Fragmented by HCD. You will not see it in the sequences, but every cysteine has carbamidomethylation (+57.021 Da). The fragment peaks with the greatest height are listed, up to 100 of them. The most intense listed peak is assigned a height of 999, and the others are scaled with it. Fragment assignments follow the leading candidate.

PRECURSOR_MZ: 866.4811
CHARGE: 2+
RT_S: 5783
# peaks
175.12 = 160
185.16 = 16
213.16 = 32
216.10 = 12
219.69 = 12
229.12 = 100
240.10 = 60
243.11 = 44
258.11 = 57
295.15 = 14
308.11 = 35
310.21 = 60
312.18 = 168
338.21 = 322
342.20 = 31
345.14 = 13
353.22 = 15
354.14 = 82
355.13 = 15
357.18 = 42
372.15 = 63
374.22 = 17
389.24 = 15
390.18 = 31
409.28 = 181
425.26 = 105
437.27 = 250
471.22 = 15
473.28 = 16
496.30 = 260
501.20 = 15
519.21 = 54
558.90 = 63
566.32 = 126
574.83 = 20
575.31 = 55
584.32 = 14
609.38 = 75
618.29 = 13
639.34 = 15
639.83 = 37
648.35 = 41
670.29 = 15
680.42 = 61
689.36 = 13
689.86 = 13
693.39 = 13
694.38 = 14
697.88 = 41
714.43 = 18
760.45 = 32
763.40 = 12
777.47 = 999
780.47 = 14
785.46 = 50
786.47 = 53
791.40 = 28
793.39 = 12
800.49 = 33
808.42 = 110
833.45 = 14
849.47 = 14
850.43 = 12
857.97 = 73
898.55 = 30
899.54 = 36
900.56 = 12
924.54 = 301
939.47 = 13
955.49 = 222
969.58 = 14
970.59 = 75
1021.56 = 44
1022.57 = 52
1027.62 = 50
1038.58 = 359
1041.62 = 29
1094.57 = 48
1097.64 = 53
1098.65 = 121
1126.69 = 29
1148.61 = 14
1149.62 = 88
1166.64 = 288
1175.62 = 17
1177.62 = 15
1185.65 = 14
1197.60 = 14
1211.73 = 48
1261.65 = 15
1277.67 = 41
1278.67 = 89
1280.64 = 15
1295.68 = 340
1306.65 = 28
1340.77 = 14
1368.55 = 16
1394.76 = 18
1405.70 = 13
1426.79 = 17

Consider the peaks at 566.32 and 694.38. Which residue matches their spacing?
That is a gap of 128.06, so it matches glutamine (Q) (residue mass 128.06).

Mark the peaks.
175.12 -> y1, 312.18 -> y2, 425.26 -> y3, 496.30 -> y4, 609.38 -> y5, 680.42 -> y6, 777.47 -> y7, 389.24 -> y7^2+, 924.54 -> y8, 1038.58 -> y9, 1166.64 -> y10, 1295.68 -> y11, 648.35 -> y11^2+, 1394.76 -> y12, 697.88 -> y12^2+, 338.21 -> b3, 437.27 -> b4, 566.32 -> b5, 694.38 -> b6, 808.42 -> b7, 955.49 -> b8, 295.15 -> y2-NH3, 760.45 -> y7-NH3, 1021.56 -> y9-NH3, 1149.62 -> y10-NH3, 575.31 -> y10-NH3^2+, 1277.67 -> y11-H2O, 639.34 -> y11-H2O^2+, 639.83 -> y11-NH3^2+, 689.36 -> y12-NH3^2+, 791.40 -> b7-NH3, 310.21 -> a3, 409.28 -> a4, 857.97 -> parent-NH3^2+, 185.16 -> internal LV-CO, 213.16 -> internal LV, 229.12 -> internal VE, 240.10 -> internal EQ-H2O, 243.11 -> internal QN, 258.11 -> internal EQ, 342.20 -> internal LVE, 353.22 -> internal PAIA, 354.14 -> internal EQN-H2O, 357.18 -> internal VEQ, 372.15 -> internal EQN, 390.18 -> internal QNF, 471.22 -> internal VEQN, 689.86 -> y12-NH3^2+ isotope, 1022.57 -> y9-NH3 isotope

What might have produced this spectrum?
(pyro)-QLLVEQNFPAIAIHR
Confidence in the match: 99%
Other contenders: -